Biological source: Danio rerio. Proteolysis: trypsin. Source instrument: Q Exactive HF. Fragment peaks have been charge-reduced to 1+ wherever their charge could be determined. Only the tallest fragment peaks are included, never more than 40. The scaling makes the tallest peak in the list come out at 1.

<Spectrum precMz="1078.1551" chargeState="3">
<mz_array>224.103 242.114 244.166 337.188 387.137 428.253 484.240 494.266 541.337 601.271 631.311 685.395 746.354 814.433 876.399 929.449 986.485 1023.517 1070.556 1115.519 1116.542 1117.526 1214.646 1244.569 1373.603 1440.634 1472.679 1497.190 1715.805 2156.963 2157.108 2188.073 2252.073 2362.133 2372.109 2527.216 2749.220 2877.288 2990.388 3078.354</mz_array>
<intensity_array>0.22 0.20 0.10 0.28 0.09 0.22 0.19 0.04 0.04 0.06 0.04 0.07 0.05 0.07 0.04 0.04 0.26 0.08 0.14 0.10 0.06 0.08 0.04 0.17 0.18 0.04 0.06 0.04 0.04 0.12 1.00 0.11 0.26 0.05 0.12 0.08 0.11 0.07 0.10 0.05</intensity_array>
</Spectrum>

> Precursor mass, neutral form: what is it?
A neutral mass of 3231.443 Da follows from (m/z − 1.00728) × 3.

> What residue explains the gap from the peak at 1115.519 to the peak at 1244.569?
A gap of 129.050 fits glutamate (E), residue mass 129.043.

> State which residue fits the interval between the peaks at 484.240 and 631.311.
The residue mass of phenylalanine (F) is 147.068, which matches the gap of 147.071.

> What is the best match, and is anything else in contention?
[Carbamidomethyl]-PSIEFDDSKPSWADQVEEEGDEGSLPSPK (85%)

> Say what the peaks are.
ion	m/z
b(2)-18	224.10
b(2)	242.11
y(2)	244.17
b(3)-18	337.19
y(4)	428.25
b(4)	484.24
y(5)	541.34
b(5)	631.31
y(7)	685.40
y(8)	814.43
y(9)	929.45
y(10)	986.49
y(11)	1115.52
y(12)	1244.57
y(13)	1373.60
y(14)	1472.68
y(20)	2156.96
y(22)	2372.11
y(25)	2749.22
y(28)	3078.35

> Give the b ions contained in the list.
b2, b4 and b5.

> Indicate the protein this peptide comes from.
Eukaryotic translation initiation factor 3 subunit G (eif3g, Q6DRC4), residues 2 to 30.